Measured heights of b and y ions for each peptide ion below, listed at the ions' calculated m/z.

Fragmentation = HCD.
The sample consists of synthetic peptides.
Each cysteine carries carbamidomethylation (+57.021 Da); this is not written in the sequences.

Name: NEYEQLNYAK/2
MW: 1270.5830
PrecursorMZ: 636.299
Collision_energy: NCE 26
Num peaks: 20
147.1128 110 y1
218.1499 170 y2
244.0928 989 b2
368.7030 10 y6^2+
381.2133 170 y3
407.1561 360 b3
433.2243 10 y7^2+
495.2562 310 y4
514.7560 110 y8^2+
536.1987 70 b4
579.2773 10 y9^2+
608.3402 270 y5
664.2573 30 b5
736.3988 360 y6
777.3414 30 b6
865.4414 559 y7
891.3843 10 b7
1028.5048 999 y8
1054.4476 10 b8
1157.5474 20 y9

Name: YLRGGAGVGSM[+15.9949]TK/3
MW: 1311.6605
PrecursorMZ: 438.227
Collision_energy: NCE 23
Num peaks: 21
241.6176 20 y4^2+
248.1605 20 y2
270.1283 120 y5^2+
309.6715 20 b6^2+
319.6625 90 y6^2+
338.1823 60 b7^2+
348.1733 20 y7^2+
387.7165 70 b8^2+
395.1959 30 y3
416.2272 10 b9^2+
433.2558 10 b3
482.2279 80 y4
518.7639 90 y11^2+
539.2494 999 y5
547.2987 20 b5
575.3058 90 y12^2+
618.3358 100 b6
638.3178 40 y6
675.3573 619 b7
695.3392 30 y7
774.4257 50 b8

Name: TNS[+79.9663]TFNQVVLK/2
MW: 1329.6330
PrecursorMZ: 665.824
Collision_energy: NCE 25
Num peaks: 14
147.1128 929 y1
216.0979 969 b2
260.1969 999 y2
359.2653 709 y3
383.0963 240 b3
458.3337 529 y4
586.3923 200 y5
615.2999 280 y10^2+
700.4352 759 y6
847.5036 679 y7
948.5513 509 y8
1071.4507 220 b9
1115.5497 759 y9
1184.5348 200 b10

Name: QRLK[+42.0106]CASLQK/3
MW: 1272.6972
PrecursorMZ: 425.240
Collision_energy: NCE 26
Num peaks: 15
147.1128 390 y1
275.1714 190 y2
284.6819 380 b4^2+
353.6812 70 y6^2+
364.6972 60 b5^2+
388.2554 220 y3
398.2510 599 b3
400.2158 60 b6^2+
443.7318 50 b7^2+
475.2875 999 y4
546.3246 689 y5
568.3566 440 b4
573.3266 150 y9^2+
706.3552 729 y6
728.3872 60 b5